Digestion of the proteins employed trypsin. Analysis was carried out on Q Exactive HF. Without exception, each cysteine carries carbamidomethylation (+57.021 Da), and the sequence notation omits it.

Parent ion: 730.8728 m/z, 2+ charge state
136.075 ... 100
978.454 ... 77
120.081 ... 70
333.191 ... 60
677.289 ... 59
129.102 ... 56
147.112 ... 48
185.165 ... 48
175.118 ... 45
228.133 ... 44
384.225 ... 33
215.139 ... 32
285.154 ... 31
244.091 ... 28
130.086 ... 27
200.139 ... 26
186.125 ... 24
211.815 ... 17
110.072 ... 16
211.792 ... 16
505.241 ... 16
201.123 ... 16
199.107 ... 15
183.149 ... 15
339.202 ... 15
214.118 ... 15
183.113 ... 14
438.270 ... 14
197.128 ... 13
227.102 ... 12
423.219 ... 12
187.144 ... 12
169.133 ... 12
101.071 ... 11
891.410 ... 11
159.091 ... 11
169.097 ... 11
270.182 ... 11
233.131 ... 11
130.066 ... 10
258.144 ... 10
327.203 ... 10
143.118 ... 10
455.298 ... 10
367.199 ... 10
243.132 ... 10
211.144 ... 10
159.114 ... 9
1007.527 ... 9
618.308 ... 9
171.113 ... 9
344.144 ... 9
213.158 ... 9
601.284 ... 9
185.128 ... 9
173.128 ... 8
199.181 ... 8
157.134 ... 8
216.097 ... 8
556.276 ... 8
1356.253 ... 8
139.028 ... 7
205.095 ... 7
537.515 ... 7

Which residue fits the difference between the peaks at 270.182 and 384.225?
Here the gap is 114.043, a match for asparagine (N) with its residue mass of 114.043.

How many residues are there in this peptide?
A total of 14 residues.

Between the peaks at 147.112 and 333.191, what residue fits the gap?
The residue matching the gap of 186.079 is tryptophan (W), residue mass 186.079.

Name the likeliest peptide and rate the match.
VGLNVSTIGDGDWK
Match probability: 0.99

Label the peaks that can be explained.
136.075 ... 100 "none"
978.454 ... 77 "y9"
120.081 ... 70 "none"
333.191 ... 60 "y2"
677.289 ... 59 "y6"
129.102 ... 56 "a2"
147.112 ... 48 "y1"
185.165 ... 48 "none"
175.118 ... 45 "none"
228.133 ... 44 "none"
384.225 ... 33 "b4"
215.139 ... 32 "none"
285.154 ... 31 "int(GLN)"
244.091 ... 28 "none"
130.086 ... 27 "y1-NH3"
200.139 ... 26 "none"
186.125 ... 24 "none"
211.815 ... 17 "none"
110.072 ... 16 "none"
211.792 ... 16 "none"
505.241 ... 16 "y4"
201.123 ... 16 "none"
199.107 ... 15 "none"
183.149 ... 15 "none"
339.202 ... 15 "none"
214.118 ... 15 "none"
183.113 ... 14 "none"
438.270 ... 14 "none"
197.128 ... 13 "none"
227.102 ... 12 "none"
423.219 ... 12 "none"
187.144 ... 12 "none"
169.133 ... 12 "none"
101.071 ... 11 "none"
891.410 ... 11 "none"
159.091 ... 11 "imm W"
169.097 ... 11 "none"
270.182 ... 11 "b3"
233.131 ... 11 "none"
130.066 ... 10 "none"
258.144 ... 10 "none"
327.203 ... 10 "int(LNV)"
143.118 ... 10 "none"
455.298 ... 10 "none"
367.199 ... 10 "b4-NH3"
243.132 ... 10 "none"
211.144 ... 10 "none"
159.114 ... 9 "none"
1007.527 ... 9 "none"
618.308 ... 9 "none"
171.113 ... 9 "none"
344.144 ... 9 "none"
213.158 ... 9 "none"
601.284 ... 9 "none"
185.128 ... 9 "none"
173.128 ... 8 "none"
199.181 ... 8 "none"
157.134 ... 8 "none"
216.097 ... 8 "none"
556.276 ... 8 "none"
1356.253 ... 8 "none"
139.028 ... 7 "none"
205.095 ... 7 "none"
537.515 ... 7 "none"